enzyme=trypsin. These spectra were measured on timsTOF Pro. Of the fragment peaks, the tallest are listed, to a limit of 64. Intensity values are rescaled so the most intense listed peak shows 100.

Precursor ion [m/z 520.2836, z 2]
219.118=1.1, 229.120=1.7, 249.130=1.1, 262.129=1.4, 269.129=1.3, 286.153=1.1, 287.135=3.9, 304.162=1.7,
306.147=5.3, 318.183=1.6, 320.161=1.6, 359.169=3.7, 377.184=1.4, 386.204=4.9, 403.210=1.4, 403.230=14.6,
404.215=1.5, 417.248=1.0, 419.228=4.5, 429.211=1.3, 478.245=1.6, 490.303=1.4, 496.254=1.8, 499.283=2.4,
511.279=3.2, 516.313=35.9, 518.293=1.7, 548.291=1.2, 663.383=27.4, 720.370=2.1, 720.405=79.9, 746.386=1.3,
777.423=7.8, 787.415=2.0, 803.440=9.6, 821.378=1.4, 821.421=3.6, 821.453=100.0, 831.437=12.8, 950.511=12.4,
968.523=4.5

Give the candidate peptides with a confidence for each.
AFTGFIVER [firm]

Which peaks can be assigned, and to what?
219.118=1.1 [?], 229.120=1.7 [internal-VE], 249.130=1.1 [?], 262.129=1.4 [?], 269.129=1.3 [?], 286.153=1.1 [y2-H2O], 287.135=3.9 [y2-NH3], 304.162=1.7 [y2],
306.147=5.3 [internal-FTG], 318.183=1.6 [internal-GFI], 320.161=1.6 [b3], 359.169=3.7 [b4-H2O], 377.184=1.4 [b4], 386.204=4.9 [y3-NH3], 403.210=1.4 [?], 403.230=14.6 [y3],
404.215=1.5 [?], 417.248=1.0 [internal-GFIV], 419.228=4.5 [internal-TGFI], 429.211=1.3 [?], 478.245=1.6 [?], 490.303=1.4 [?], 496.254=1.8 [?], 499.283=2.4 [y4-NH3],
511.279=3.2 [prec-H2O++], 516.313=35.9 [y4], 518.293=1.7 [?], 548.291=1.2 [?], 663.383=27.4 [y5], 720.370=2.1 [?], 720.405=79.9 [y6], 746.386=1.3 [?],
777.423=7.8 [?], 787.415=2.0 [?], 803.440=9.6 [y7-H2O], 821.378=1.4 [?], 821.421=3.6 [?], 821.453=100.0 [y7], 831.437=12.8 [?], 950.511=12.4 [y8-H2O],
968.523=4.5 [y8]

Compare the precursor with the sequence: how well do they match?
The error is +2.7 ppm relative to the theoretical m/z of 520.2822.

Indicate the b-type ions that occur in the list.
b3 and b4.